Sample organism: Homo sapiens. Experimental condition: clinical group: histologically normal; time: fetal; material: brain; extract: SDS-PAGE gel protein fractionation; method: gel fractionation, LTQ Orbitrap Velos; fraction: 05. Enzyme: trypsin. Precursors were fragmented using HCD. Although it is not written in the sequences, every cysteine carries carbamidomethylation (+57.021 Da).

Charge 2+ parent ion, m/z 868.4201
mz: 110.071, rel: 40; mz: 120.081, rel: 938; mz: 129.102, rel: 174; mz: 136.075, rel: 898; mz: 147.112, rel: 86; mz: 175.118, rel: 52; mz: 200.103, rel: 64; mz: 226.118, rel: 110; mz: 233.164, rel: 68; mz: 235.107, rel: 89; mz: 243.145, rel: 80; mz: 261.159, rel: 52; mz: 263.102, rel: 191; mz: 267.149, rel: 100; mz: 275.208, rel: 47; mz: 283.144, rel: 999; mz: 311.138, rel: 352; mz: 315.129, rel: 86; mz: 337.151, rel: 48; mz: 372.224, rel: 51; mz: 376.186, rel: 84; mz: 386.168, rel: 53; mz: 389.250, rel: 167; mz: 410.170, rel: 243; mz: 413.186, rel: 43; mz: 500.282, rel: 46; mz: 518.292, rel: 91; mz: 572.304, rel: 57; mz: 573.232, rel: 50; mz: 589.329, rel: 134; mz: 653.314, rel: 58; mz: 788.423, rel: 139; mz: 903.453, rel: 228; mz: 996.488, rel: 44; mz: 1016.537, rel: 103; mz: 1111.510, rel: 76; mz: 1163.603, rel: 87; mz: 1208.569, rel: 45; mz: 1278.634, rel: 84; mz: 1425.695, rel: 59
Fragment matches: 283.14 (a_2) | 120.08 (immonium F) | 136.08 (immonium Y) | 311.14 (b_2) | 410.17 (int FFD) | 903.45 (y_8) | 263.10 (int FD) | 129.10 (y_1-H2O) | 389.25 (y_3) | 788.42 (y_7) | 589.33 (y_5) | 1016.54 (y_9) | 518.29 (y_4) | 235.11 (int FD-CO) | 1163.60 (y_10) | 315.13 (int DAQ) | 147.11 (y_1) | 376.19 (int DFL) | 1278.63 (y_11) | 243.15 (int NK) | 233.16 (int FL-CO) | 200.10 (int AQ) | 1425.70 (y_12) | 572.30 (y_5-NH3) | 386.17 (int DAQA) | 261.16 (int FL) | 372.22 (y_3-NH3) | 573.23 (b_4) | 275.21 (y_2) | 500.28 (y_4-H2O)
Proposed peptide: YFFDFLDAQAENKK [secure]
Formula: C82H114N18O24
Theoretical neutral mass: 1734.8253 Da
Mass error: +0.2 ppm
Cleavages seen: 11 of 13
From protein: Plexin-C1 (PLXNC1, O60486)